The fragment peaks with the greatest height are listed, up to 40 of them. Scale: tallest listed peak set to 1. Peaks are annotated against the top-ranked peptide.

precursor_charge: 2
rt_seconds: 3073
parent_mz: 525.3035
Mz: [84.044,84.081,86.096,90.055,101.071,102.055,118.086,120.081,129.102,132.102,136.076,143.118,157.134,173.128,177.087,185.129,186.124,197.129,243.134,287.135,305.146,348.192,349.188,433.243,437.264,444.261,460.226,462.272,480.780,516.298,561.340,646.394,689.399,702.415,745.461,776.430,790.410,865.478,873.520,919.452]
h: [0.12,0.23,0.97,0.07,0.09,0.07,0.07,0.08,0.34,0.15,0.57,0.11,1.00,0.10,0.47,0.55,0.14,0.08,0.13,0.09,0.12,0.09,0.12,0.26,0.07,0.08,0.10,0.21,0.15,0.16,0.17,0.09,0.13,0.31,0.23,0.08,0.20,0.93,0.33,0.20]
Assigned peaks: 90.055 (y(1) +A); 177.087 (y(2) +S); 305.146 (y(3) +Q); 702.415 (y(7)); 865.478 (y(8) +Y); 433.243 (y(8)^2+); 185.129 (b(2) +AL); 348.192 (b(3) +Y); 646.394 (b(6) +GKL); 745.461 (b(7) +V); 873.520 (b(8) +Q); 437.264 (b(8)^2+); 480.780 (b(9)^2+ +S); 287.135 (y(3)-18); 157.134 (a(2)); 516.298 (prec-18^2+); 186.124 (int GK); 349.188 (int YGK); 462.272 (int LYGK); 84.044 (immonium Q-17); 84.081 (immonium K-17); 86.096 (immonium L/I); 101.071 (immonium Q); 136.076 (immonium Y)
Candidate: ALYGKLVQSA
How sure: 99%
Modifications: none | Formula: C48H80N12O14 | Intensity explained: 78% | Bond coverage: 6 of 9 | From protein: Outer kinetochore KNL1 complex subunit KNL1 (KNL1, Q8NG31) | Measured neutral mass: 1048.592 Da | Stretches of unproven order: A1-L2, G4-L6

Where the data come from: The biological source of the sample is Homo sapiens. Sample details: run type: fraction series; strain: SK-N-MC expressing HLA-A*02:01; material: cells; health: Ewing sarcoma; treatment: interferon gamma; dose: 100 IU/mL; time: 24 h; extract: HLA class I peptides (bb7.2 immunoprecipitation); fraction: 7. Data were acquired on peptides that had not been treated with a protease. Instrument and fragmentation method: Orbitrap Fusion, HCD.